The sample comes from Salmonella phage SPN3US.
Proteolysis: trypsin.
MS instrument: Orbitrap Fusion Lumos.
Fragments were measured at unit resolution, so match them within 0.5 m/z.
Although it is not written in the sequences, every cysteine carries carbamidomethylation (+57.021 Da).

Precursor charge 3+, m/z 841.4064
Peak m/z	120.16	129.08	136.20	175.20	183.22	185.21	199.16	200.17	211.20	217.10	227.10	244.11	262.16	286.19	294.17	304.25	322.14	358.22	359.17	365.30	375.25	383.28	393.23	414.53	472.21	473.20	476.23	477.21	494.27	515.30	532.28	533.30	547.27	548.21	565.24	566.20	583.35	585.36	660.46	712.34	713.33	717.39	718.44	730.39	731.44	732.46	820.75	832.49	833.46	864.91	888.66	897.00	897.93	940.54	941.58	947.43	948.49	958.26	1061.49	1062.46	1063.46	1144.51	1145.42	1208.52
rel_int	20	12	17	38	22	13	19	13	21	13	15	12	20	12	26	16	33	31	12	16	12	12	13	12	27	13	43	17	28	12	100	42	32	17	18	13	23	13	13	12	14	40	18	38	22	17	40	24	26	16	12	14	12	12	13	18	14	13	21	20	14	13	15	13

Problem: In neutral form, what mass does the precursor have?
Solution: 2521.197 Da, from (m/z − 1.00728) × 3.

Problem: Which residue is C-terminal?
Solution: R = arginine.

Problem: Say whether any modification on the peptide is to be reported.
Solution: Yes - oxidation on M10 and oxidation on M13.

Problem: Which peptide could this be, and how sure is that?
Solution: EPLATAFPLM[+15.9949]NLM[+15.9949]NDDGQPLFR
ID confidence: 99%

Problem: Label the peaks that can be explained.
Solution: 175.20: y_1; 322.14: y_2; 532.28: y_4; 660.46: y_5; 717.39: y_6; 832.49: y_7; 947.43: y_8; 1061.49: y_9; 1208.52: y_10; 897.00: y_15++; 227.10: b_2; 583.35: b_6; 730.39: b_7; 940.54: b_9; 515.30: y_4-NH3; 393.23: b_4-H2O; 494.27: b_5-H2O; 712.34: b_7-H2O; 199.16: a_2; 383.28: a_4; 120.16: immonium F; 533.30: y_4 isotope; 948.49: y_8 isotope

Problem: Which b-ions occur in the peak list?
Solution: b2, b6, b7 and b9.

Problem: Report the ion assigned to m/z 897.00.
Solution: Ion y_15++ is the peak at m/z 897.00: the last 15 residues (PLMNLMNDDGQPLFR), charge 2+.

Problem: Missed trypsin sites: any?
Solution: None present.

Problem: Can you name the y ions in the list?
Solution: y1, y2, y4, y5, y6, y7, y8, y9, y10 and y15.